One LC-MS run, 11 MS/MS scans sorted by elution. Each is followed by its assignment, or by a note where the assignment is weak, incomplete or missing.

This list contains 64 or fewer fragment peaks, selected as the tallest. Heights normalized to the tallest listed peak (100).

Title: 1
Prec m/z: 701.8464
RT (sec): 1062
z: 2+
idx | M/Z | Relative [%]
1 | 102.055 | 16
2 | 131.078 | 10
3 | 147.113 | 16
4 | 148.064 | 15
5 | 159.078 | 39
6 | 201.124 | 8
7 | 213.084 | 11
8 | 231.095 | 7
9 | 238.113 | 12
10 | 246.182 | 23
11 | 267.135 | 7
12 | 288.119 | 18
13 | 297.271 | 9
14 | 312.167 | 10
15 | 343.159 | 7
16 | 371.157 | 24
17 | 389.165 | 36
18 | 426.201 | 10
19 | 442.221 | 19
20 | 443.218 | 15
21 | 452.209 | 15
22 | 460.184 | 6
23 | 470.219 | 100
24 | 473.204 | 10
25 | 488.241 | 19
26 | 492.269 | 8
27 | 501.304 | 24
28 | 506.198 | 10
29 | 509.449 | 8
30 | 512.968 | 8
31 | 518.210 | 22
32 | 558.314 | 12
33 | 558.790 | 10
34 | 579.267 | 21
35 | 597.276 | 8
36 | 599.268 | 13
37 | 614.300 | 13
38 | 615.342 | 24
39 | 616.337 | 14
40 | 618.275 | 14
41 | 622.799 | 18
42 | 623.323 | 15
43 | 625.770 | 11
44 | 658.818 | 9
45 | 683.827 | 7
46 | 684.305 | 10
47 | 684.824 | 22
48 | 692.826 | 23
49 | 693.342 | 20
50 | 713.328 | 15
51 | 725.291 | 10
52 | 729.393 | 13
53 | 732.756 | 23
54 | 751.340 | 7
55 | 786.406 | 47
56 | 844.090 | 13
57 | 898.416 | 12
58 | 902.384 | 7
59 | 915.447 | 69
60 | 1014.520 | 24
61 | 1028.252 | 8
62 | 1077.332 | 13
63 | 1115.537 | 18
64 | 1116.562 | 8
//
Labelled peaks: none made
Proposed peptide: unknown

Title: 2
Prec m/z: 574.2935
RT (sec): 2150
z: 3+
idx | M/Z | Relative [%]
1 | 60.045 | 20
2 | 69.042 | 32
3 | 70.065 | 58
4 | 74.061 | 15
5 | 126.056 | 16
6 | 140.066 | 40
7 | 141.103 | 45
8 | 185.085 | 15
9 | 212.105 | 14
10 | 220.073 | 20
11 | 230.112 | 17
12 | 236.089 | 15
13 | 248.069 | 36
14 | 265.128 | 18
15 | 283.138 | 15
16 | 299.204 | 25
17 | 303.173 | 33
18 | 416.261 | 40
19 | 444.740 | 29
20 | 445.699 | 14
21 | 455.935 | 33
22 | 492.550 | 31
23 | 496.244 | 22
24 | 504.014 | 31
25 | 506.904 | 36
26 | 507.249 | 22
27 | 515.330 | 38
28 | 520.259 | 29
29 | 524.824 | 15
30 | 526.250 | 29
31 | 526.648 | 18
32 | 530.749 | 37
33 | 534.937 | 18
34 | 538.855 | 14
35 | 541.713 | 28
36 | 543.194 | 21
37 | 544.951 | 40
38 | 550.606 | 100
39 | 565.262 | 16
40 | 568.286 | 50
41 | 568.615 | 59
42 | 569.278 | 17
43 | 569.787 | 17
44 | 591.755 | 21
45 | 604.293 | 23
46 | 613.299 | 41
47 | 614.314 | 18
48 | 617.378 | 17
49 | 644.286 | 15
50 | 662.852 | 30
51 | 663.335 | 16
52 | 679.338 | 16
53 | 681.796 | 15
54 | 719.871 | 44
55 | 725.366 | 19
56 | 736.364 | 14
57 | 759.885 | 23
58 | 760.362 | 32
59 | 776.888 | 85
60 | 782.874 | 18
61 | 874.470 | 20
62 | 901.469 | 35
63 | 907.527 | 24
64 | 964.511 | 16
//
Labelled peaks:
303.173 y2
416.261 y3
515.330 y4
444.740 y8++
520.259 y9++
569.787 y10++
613.299 y11++
662.852 y12++
719.871 y13++
776.888 y14++
550.606 y15+++
283.138 b3
496.244 b5
265.128 b3-H2O
141.103 a2
568.286 prec-H2O+++
568.615 prec-NH3+++
60.045 immonium S
70.065 immonium P
Proposed peptide: APNNVSVEGSQTVIQR with a sodium ion in place of a proton (+21.982 Da) (unlocalised) (90%)

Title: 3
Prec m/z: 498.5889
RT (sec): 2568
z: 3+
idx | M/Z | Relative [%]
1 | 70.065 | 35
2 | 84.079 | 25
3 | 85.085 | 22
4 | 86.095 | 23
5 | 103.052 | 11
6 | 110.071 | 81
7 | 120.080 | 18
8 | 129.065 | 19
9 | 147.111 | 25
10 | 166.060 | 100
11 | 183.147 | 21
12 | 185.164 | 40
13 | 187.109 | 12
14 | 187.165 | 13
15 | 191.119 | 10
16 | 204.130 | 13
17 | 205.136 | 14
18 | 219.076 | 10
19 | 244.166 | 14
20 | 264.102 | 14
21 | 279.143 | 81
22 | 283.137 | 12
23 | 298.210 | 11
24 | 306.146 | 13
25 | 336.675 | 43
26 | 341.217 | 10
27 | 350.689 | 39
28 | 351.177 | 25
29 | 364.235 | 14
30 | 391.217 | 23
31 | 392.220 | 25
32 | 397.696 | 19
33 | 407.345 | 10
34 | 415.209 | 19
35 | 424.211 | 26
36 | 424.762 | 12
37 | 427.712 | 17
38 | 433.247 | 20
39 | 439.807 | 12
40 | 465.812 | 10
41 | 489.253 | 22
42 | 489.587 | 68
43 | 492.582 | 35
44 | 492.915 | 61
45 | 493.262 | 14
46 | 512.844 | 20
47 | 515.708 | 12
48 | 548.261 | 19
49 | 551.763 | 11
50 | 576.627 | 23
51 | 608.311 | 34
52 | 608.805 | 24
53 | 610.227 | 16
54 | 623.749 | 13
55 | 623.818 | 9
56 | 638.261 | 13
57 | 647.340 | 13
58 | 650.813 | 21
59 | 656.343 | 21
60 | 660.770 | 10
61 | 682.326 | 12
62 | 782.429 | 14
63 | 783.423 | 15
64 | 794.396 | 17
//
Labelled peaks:
147.111 y1
204.130 y2
548.261 y6
647.340 y7
794.396 y8
397.696 y8++
551.763 y11++
608.311 y12++
166.060 b1
279.143 b2
392.220 b3
424.211 b7++
187.109 y2-NH3
656.343 y13-NH3++
682.326 b6-H2O
415.209 b7-H2O++
364.235 a3
492.582 prec-H2O+++
492.915 prec-NH3+++
341.217 internal LIN
84.079 immonium K-NH3
86.095 immonium L/I
110.071 immonium H
120.080 immonium F
Proposed peptide: [Formyl]-HLINGHFVDAASGK (85%); anything else (15%)

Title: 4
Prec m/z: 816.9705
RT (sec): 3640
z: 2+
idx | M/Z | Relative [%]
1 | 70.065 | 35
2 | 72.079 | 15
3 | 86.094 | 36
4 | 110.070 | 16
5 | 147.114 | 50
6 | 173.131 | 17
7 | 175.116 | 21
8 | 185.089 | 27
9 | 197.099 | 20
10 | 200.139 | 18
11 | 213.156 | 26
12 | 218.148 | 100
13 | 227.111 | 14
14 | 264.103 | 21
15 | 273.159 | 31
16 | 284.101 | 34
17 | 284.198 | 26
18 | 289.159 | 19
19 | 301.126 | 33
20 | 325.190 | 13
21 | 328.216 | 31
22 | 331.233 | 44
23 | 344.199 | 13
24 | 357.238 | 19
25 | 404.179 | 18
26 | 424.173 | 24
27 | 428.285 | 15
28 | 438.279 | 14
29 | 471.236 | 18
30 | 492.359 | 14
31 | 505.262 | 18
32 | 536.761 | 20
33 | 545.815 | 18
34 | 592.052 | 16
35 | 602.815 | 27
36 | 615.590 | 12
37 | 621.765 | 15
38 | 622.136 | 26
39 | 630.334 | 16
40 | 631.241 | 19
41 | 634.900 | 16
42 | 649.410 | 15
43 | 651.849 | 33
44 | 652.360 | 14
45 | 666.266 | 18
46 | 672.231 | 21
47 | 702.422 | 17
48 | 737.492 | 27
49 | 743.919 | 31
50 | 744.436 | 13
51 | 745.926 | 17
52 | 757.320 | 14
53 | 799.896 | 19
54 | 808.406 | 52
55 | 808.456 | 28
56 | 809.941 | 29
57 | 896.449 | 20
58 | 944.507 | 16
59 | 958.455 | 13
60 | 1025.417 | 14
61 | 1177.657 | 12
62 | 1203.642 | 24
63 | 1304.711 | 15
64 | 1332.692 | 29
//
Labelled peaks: none made
Proposed peptide: no confident match

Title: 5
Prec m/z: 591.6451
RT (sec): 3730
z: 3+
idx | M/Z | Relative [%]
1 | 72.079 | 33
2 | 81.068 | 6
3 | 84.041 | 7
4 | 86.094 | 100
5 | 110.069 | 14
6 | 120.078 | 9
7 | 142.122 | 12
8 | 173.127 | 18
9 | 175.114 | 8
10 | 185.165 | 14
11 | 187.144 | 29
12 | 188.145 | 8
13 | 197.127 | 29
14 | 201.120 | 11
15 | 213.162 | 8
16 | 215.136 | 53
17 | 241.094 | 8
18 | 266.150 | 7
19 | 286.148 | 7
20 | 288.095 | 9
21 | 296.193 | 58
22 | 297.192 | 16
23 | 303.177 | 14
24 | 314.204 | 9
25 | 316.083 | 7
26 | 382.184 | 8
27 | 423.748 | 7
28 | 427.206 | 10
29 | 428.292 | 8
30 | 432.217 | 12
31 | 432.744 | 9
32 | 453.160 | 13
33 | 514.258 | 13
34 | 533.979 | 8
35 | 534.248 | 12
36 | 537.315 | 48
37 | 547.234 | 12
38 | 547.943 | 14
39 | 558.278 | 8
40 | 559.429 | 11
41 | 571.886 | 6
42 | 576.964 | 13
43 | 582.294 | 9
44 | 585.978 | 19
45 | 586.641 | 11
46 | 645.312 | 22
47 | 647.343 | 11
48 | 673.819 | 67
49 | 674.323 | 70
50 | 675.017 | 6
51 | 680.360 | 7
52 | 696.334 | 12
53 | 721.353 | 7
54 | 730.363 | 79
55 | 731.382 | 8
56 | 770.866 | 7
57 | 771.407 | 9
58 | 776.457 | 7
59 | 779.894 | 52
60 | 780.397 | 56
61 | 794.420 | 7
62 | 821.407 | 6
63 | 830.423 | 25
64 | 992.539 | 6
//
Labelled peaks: none made
Proposed peptide: not identified

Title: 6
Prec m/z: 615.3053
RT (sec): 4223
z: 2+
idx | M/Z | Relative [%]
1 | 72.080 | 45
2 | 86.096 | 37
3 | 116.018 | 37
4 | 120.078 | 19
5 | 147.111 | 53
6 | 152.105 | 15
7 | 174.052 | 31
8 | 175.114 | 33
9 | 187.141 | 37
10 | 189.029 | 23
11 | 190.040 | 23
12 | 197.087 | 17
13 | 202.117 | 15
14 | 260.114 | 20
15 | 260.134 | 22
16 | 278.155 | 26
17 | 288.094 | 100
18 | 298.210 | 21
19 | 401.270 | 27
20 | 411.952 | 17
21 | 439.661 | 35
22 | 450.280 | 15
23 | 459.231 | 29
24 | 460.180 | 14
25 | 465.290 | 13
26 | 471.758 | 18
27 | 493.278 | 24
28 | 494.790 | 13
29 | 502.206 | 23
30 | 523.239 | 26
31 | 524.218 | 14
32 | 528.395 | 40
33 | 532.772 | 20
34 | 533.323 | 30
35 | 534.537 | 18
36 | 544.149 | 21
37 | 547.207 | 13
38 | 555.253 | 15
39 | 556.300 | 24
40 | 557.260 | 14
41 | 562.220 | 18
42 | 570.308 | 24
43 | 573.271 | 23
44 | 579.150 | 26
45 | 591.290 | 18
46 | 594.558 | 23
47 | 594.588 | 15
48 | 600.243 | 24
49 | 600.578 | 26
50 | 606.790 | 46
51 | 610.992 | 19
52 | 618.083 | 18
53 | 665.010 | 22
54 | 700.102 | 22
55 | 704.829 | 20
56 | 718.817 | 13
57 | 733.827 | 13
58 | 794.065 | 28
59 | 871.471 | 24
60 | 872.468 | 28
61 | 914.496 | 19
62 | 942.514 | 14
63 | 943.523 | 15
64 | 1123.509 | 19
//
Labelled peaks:
147.111 y1
278.155 y2
871.471 y7
942.514 y8
471.758 y8++
460.180 b4
573.271 b5
555.253 b5-H2O
606.790 prec-NH3++
493.278 internal LLHE
72.080 immonium V
86.096 immonium L/I
943.523 y8 M+1
Proposed peptide: [Formyl]-C[Carbamidomethyl]VATLLHEMK (85%); anything else (15%)

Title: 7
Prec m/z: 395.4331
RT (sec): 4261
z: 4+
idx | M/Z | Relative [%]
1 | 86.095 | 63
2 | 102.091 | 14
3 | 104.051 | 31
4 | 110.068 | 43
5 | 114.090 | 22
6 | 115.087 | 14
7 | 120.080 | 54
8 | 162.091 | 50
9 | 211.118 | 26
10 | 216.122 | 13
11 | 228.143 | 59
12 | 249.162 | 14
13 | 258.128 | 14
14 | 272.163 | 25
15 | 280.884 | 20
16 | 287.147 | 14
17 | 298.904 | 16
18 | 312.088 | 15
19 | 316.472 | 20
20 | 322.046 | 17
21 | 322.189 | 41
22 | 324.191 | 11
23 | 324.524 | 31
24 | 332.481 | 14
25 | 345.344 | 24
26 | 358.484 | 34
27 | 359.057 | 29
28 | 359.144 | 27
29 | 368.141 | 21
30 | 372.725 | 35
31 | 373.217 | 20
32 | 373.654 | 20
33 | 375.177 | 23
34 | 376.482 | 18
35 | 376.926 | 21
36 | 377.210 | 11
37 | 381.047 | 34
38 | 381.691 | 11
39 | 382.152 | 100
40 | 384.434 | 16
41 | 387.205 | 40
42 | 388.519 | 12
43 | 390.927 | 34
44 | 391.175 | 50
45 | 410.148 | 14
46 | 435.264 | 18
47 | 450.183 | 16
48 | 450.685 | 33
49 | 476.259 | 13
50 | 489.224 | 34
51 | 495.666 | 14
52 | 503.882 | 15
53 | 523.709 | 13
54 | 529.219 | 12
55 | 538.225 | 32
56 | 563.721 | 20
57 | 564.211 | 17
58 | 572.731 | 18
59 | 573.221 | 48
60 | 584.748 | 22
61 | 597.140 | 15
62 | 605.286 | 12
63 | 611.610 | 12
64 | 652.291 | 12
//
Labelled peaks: none made
Proposed peptide: not identified

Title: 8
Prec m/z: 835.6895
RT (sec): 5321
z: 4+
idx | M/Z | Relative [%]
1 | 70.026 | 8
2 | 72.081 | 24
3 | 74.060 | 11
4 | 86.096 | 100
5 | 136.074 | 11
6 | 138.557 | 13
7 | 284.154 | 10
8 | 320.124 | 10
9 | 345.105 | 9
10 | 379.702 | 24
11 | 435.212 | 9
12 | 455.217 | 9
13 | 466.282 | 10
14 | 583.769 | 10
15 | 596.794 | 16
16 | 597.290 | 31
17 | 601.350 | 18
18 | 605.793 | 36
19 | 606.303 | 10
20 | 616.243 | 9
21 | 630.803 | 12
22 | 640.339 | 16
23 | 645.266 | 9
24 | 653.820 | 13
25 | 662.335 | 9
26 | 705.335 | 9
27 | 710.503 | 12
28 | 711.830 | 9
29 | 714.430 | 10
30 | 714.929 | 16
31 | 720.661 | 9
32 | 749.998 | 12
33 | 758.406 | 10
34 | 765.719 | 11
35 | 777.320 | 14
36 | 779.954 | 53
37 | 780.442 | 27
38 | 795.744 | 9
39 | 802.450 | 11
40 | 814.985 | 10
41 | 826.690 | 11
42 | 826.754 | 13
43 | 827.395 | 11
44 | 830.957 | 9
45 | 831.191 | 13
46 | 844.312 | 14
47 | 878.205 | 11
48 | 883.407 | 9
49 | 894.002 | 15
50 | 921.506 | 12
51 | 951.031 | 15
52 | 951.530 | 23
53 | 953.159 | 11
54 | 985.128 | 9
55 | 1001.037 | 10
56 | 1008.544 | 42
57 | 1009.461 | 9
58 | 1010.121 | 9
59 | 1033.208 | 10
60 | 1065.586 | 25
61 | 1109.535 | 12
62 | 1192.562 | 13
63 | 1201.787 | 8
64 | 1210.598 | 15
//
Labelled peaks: none made
Proposed peptide: unidentified

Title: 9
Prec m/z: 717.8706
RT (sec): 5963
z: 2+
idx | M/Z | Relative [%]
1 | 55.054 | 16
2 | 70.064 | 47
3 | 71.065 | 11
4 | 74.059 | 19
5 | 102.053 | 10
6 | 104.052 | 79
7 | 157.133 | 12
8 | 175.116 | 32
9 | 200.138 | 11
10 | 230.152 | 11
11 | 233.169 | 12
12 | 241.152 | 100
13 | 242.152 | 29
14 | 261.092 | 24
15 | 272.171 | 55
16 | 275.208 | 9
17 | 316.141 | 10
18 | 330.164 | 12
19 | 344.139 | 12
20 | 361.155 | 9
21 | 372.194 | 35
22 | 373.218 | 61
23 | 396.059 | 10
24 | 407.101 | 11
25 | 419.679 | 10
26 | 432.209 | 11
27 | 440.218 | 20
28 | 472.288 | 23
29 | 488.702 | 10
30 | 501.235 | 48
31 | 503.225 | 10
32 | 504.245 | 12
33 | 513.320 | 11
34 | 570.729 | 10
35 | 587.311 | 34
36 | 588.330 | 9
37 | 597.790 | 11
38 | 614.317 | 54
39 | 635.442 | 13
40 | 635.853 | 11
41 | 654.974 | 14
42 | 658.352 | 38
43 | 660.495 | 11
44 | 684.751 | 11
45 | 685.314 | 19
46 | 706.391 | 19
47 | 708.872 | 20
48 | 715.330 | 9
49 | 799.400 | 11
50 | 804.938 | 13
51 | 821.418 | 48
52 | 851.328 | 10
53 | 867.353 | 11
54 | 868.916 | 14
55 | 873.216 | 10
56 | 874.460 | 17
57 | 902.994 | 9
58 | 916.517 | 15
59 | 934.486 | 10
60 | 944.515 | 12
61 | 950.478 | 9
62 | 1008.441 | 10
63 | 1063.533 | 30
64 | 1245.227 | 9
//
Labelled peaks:
175.116 y1
272.171 y2
373.218 y3
472.288 y4
587.311 y5
658.352 y6
821.418 y7
934.486 y8
1063.533 y9
597.790 y10++
241.152 b2
372.194 b3
501.235 b4
614.317 b5
708.872 prec-H2O++
70.064 immonium P
74.059 immonium T
102.053 immonium E
104.052 immonium M
Proposed peptide: [Formyl]-IVMELYADVTPR (90%)

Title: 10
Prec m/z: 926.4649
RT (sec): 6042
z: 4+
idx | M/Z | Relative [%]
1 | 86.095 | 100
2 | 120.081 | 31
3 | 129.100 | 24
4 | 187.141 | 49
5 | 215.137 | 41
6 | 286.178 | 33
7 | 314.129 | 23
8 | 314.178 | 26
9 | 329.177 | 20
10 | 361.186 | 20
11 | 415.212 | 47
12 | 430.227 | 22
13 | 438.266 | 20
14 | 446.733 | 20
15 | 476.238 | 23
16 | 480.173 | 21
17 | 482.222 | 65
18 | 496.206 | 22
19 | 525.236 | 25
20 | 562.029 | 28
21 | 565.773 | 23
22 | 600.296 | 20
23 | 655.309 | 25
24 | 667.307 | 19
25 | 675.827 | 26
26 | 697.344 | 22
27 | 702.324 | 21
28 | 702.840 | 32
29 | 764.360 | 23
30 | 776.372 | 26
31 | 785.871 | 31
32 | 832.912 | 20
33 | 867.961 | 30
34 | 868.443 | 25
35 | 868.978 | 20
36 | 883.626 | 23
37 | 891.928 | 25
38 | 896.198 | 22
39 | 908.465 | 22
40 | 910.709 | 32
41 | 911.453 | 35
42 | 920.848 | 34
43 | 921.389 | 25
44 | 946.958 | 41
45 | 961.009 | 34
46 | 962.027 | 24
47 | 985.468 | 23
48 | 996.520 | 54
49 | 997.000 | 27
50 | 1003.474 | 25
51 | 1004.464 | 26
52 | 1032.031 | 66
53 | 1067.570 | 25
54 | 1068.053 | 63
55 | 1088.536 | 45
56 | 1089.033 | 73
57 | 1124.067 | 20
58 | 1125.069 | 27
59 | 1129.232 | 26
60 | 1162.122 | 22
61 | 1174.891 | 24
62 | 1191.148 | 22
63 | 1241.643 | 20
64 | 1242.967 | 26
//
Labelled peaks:
482.222 y4
867.961 y16++
911.453 y17++
961.009 y18++
996.520 y19++
1032.031 y20++
1067.570 y21++
1129.232 y32+++
430.227 b4
908.465 b8
675.827 b12++
667.307 b12-NH3++
702.324 b13-H2O++
702.840 b13-NH3++
776.372 b14-NH3++
361.186 internal AFAA
86.095 immonium L/I
120.081 immonium F
Proposed peptide: TTNLPHMLPSEEAFAAAVSALGIENKDDVVVYDGK selected as M+1 (55%); TTNLPHMLPSEEAFAAAVSALGIEN[Deamidated]KDDVVVYDGK (10%); anything else (35%)

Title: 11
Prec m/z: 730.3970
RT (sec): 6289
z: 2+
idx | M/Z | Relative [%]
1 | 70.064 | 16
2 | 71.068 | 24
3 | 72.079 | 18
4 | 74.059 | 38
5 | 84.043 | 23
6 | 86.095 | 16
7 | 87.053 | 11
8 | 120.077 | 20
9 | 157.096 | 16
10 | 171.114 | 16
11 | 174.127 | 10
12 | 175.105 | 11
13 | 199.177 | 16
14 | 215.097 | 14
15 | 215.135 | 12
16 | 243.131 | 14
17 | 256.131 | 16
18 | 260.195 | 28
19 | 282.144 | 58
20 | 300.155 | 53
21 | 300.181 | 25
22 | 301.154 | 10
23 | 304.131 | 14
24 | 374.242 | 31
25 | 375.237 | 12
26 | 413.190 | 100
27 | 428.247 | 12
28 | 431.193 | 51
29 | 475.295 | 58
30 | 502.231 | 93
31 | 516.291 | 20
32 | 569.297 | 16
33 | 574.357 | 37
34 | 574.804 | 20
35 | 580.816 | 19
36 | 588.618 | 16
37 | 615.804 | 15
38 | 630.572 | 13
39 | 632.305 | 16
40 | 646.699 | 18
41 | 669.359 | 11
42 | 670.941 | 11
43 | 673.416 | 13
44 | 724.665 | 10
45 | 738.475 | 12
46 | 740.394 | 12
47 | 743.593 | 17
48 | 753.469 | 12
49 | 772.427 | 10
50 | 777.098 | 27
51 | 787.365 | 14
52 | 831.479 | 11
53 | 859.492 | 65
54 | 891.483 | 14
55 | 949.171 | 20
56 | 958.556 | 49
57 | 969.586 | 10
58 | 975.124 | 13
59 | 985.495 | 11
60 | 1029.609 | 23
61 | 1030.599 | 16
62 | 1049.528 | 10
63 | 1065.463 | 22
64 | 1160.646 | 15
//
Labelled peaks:
260.195 y2
374.242 y3
475.295 y4
574.357 y5
673.416 y6
859.492 y8
958.556 y9
1029.609 y10
1160.646 y11
580.816 y11++
300.155 b3
431.193 b4
502.231 b5
787.365 b8
985.495 b10
282.144 b3-H2O
413.190 b4-H2O
171.114 a2
304.131 internal TMA
428.247 internal VTNL
72.079 immonium V
74.059 immonium T
86.095 immonium L/I
Proposed peptide: [Formyl]-GITMAVDAVVTNLK (85%); anything else (15%)

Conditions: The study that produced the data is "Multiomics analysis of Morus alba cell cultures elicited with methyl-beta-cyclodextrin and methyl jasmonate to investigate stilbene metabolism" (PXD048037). The sample was taken from Morus alba. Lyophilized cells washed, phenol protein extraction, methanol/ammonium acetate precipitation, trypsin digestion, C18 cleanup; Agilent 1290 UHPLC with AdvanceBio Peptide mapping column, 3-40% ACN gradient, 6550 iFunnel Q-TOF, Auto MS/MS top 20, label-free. Sample conditions: material: suspension culture cells; extract: total protein, phenol extraction, tryptic digest; time: 24 h. The sample was digested using trypsin. Peptides were fragmented with CID and the spectra were recorded on 6550 iFunnel Q-TOF LC/MS.